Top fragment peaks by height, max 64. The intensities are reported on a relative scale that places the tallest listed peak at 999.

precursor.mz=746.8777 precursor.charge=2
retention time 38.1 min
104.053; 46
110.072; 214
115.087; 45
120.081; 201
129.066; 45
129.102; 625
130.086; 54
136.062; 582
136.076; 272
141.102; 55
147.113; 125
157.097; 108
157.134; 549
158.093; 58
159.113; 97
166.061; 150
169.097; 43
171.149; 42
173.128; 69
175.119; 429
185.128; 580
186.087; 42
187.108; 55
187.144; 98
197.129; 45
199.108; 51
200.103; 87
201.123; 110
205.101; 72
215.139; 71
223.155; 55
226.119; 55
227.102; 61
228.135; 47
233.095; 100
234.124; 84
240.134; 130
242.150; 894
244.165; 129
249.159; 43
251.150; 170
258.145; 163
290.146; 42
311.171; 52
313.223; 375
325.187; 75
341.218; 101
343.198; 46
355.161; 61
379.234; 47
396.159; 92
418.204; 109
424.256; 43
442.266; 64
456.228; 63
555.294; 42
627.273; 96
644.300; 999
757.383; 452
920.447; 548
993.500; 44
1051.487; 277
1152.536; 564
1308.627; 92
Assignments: y1 +R = 175.119 | y2 +D = 290.146 | y3 +Q = 418.204 | y5 +PE = 644.300 | y6 +L = 757.383 | y7 +Y = 920.447 | y8 +M = 1051.487 | y9 +T = 1152.536 | y11 +GV = 1308.627 | b2 +AL = 185.128 | b3 +G = 242.150 | b4 +V = 341.218 | b5 +T = 442.266 | y1-NH3 = 158.093 | y5-NH3 = 627.273 | b5-H2O = 424.256 | b6-H2O = 555.294 | a2 = 157.134 | a4 = 313.223 | int(GV-CO) = 129.102 | int(GV) = 157.097 | int(VT-CO) = 173.128 | int(PE-CO) = 199.108 | int(VT) = 201.123 | int(TM-CO) = 205.101 | int(PE) = 227.102 | int(TM) = 233.095 | int(GVT-H2O) = 240.134 | int(GVT) = 258.145 | int(PEQ) = 355.161 | int(TMY) = 396.159 | immonium M = 104.053 | immonium Y = 136.076
Top candidate: ALGVTMYLPEQDR [99%]
Elemental formula: C65H105N17O21S; Theoretical neutral mass: 1491.7392 Da; Precursor mass error: +1.1 ppm; Intensity explained: 74%; Bond coverage: 10 of 12; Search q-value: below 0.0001; Protein match: ATP-dependent zinc metalloprotease FtsH (hflB, B6END6); Protein positions: 443-455

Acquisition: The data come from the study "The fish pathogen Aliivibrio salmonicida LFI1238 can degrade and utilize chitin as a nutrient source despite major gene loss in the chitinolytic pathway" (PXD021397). Organism: Aliivibrio salmonicida LFI1238. Sample details: strain: LFI1238; medium: minimal medium with 1% beta-chitin as sole carbon source; time: mid-exponential phase. Enzyme used for proteolysis: trypsin. Acquired on Q Exactive with HCD.